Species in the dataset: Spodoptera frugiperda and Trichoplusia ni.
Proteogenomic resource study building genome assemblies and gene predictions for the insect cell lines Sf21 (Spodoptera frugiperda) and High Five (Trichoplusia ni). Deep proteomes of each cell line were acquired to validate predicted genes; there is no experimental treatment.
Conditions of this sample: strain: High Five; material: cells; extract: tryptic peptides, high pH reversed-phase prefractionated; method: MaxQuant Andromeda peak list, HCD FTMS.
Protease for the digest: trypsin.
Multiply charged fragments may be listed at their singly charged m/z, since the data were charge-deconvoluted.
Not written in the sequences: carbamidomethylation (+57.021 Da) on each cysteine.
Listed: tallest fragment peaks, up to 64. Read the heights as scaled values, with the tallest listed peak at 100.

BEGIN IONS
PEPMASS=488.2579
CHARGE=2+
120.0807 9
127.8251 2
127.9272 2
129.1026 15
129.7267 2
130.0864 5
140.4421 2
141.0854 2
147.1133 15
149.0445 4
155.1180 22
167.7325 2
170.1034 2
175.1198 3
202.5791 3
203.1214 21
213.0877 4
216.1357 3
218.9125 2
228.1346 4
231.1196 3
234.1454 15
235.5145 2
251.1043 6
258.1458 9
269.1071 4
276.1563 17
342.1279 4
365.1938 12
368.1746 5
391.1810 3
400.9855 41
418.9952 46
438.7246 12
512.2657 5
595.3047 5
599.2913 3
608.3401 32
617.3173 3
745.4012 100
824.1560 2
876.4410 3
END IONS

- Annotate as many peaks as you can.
  y1 147.1133, y2 234.1454, y6 608.3401, y7 745.4012, y8 876.4410, y8²⁺ 438.7246, b2 231.1196, b3 368.1746, b6 595.3047, y1-H2O 129.1026, y1-NH3 130.0864, y2-H2O 216.1357, a2 203.1214, internal GGL 228.1346, internal MH 269.1071, internal HGGL 365.1938, imm F 120.0807

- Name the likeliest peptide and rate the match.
  VMHGGLFSK
Confidence: very strong
Runners-up: none found